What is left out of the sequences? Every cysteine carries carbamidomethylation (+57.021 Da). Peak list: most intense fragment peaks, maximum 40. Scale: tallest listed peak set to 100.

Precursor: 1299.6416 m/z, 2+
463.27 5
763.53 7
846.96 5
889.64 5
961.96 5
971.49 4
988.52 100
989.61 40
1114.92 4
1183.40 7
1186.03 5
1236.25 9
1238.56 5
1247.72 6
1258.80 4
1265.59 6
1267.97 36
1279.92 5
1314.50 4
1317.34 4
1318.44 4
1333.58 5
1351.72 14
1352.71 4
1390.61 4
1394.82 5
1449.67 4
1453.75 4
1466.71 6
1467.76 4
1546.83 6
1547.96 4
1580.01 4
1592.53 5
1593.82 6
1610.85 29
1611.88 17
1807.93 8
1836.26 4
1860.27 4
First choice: LVM[+15.9949]LFGDNLLDFTDPKEATAESR, probability 90%
PTMs: oxidation on M3
Elemental formula: C114H180N28O39S
Monoisotopic mass: 2597.2683 Da
Share of listed intensity explained: 64%
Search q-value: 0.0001
Precursor neutral mass: 2597.269 Da
Stretches of unproven order: L1-N8, T13-D14, P15-K16, E17-R23
Labelled peaks:
y(7) 763.53
y(9) 988.52
y(12) 1351.72
y(13) 1466.71
y(15) 2+ 846.96
b(11) 1247.72
b(12) 1394.82
b(14) 1610.85
y(9)-NH3 971.49
y(13)-NH3 1449.67
b(14)-NH3 1593.82
a(16) 1807.93
y(9) M+1 989.61
y(12) M+1 1352.71
y(13) M+1 1467.76
b(14) M+1 1611.88

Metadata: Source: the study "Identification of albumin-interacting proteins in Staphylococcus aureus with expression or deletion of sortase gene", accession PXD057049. The material is from Staphylococcus aureus. Sample details: genotype: srtA deletion; treatment: albumin bait; extract: albumin pull-down. Enzymatic digestion was performed using trypsin. Measured on LTQ Orbitrap Elite (CID). Fragment tolerance: 0.5 m/z.